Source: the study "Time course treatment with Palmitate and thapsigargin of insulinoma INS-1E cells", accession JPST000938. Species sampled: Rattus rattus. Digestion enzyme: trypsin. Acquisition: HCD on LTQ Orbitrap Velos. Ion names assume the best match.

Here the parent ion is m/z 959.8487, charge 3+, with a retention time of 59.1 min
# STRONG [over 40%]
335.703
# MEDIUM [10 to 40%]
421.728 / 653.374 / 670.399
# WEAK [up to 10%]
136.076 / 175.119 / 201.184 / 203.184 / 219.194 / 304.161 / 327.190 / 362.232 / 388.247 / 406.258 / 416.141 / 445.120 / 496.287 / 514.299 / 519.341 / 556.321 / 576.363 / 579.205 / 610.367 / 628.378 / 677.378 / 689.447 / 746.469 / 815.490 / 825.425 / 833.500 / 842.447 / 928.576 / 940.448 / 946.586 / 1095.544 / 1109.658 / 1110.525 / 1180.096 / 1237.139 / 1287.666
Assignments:
- 175.12: y1
- 304.16: y2
- 670.40: y5
- 335.70: y5++
- 842.45: y7
- 421.73: y7++
- 677.38: y12++
- 1180.10: y22++
- 406.26: b1
- 519.34: b2
- 576.36: b3
- 689.45: b4
- 746.47: b5
- 833.50: b6
- 946.59: b7
- 1109.66: b8
- 556.32: y4-NH3
- 653.37: y5-NH3
- 327.19: y5-NH3++
- 825.43: y7-NH3
- 940.45: y8-NH3
- 815.49: b6-H2O
- 928.58: b7-H2O
- 416.14: internal GEND
- 496.29: internal PLRE
- 136.08: immonium Y
Putative IDs: {"(itraq8)-TLGLGSLYGENDLLGLDGDPLRER": "99%"}
Modified residues: an iTRAQ 8-plex tag on the N-terminus
Theoretical neutral mass: 2876.5187 Da
Precursor error: +2.0 ppm
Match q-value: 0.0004
Stretches of unproven order: G9-D12, L13-D17, G18-D19, P20-R22